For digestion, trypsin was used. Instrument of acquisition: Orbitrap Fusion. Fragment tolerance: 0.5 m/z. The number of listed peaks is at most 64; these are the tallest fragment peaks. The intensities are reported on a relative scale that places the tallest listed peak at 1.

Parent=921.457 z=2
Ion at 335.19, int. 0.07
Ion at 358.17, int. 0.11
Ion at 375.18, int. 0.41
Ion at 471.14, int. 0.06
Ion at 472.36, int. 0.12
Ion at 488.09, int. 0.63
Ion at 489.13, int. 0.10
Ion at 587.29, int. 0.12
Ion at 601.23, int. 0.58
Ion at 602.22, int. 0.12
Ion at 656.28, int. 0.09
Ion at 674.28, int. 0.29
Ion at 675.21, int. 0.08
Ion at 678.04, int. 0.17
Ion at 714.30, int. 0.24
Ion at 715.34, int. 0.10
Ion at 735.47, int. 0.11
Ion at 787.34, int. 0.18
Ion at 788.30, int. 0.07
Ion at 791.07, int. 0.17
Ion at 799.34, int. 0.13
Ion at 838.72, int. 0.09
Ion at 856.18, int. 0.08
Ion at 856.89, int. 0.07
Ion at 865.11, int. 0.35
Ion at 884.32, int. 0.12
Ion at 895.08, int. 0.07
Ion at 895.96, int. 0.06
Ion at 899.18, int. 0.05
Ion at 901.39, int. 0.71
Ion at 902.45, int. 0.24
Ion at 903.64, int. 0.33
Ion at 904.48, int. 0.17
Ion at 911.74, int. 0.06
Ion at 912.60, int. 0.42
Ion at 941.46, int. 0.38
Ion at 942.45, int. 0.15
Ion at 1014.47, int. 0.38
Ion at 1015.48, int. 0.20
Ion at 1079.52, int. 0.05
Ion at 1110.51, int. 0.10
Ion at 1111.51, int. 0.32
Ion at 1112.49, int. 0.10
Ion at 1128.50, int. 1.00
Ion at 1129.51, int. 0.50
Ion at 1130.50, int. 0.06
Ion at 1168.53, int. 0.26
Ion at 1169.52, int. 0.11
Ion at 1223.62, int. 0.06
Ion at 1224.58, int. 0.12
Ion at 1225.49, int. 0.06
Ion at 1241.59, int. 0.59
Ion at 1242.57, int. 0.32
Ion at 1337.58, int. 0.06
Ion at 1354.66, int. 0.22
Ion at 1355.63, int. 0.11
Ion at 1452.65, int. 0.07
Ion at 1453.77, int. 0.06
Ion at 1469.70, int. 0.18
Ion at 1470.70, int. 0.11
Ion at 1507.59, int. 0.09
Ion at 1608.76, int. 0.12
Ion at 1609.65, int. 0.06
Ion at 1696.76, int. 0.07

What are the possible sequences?
#1 (+42.01)-AMQDLLNLNLSDHTSK	almost certain

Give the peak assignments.
1128.50  y10
901.39  y8
488.09  b4
1241.59  y11
601.23  b5
1129.51  y10 M+1
912.60  prec-18^2+
941.46  b8
1014.47  y9
865.11  y15^2+
1111.51  y10-17
1242.57  y11 M+1
674.28  y6
1168.53  b10
902.45  y8 M+1
714.30  b6
1354.66  y12
1015.48  y9 M+1
1469.70  y13
787.34  y7
678.04  y12^2+
942.45  b8 M+1
799.34  y14^2+
587.29  y5
884.32  y8-17
1224.58  y11-17
472.36  y4
602.22  b5 M+1
1608.76  b14
1169.52  b10 M+1
1470.70  y13 M+1
1355.63  y12 M+1
735.47  y13^2+
489.13  b4 M+1
1110.51  y10-18
715.34  b6 M+1
1112.49  y10-17 M+1
656.28  y6-18
1507.59  b13
675.21  y6 M+1
1452.65  y13-17
788.30  y7 M+1
335.19  y3
1337.58  y12-17
471.14  b4-17
1609.65  b14 M+1
1225.49  y11-17 M+1
1453.77  y13-17 M+1
1223.62  y11-18

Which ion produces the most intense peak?
The peak at m/z 1128.50 is the ion y10, which here means the last 10 residues (NLNLSDHTSK), charge 1+.

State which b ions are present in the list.
b4, b5, b6, b8, b10, b13 and b14.

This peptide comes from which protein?
Glutamine synthetase (KP509_26G044000, A0A8T2RN05), residues 2 to 17.

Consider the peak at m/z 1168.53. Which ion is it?
The peak at m/z 1168.53 belongs to b10, i.e. the first 10 residues (AMQDLLNLNL), charge 1+.